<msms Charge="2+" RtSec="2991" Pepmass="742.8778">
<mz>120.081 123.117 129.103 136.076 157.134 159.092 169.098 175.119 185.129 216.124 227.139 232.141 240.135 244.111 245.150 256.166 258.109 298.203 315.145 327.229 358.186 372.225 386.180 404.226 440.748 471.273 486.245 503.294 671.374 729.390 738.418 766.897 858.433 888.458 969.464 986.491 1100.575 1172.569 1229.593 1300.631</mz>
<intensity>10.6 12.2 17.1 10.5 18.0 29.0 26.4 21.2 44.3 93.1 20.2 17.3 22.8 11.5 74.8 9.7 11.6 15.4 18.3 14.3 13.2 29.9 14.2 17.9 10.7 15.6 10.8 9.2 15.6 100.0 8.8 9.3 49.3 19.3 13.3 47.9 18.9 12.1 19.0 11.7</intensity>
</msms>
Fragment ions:
175.119 → y1
404.226 → y3
503.294 → y4
729.390 → y6
858.433 → y7
986.491 → y8
1172.569 → y9
1229.593 → y10
1300.631 → y11
185.129 → b2
256.166 → b3
969.464 → y8-NH3
157.134 → a2
244.111 → GW internal
258.109 → QE internal
315.145 → WQ internal
386.180 → AAGW internal
159.092 → imm W
First choice: IAAGWQEPEVTQR
Certainty: high, 99%
PTMs: none | Chemical formula: C65H101N19O21 | Bonds covered: 9 of 12 | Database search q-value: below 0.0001 | Species: Ectocarpus siliculosus | Neutral mass: 1483.741 Da | Order not fixed by the main ion series: I1-A2, P8-E9, T11-Q12

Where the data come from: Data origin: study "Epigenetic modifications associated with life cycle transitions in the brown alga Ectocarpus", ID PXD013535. This sample is of Ectocarpus siliculosus origin. Experimental condition: strain: Ec32; material: histones from isolated nuclei; extract: acid-extracted histones, SDS-PAGE gel band, protease digest. Proteins were subjected to digestion with trypsin. Acquisition details: instrument Q Exactive HF-X, fragmentation HCD.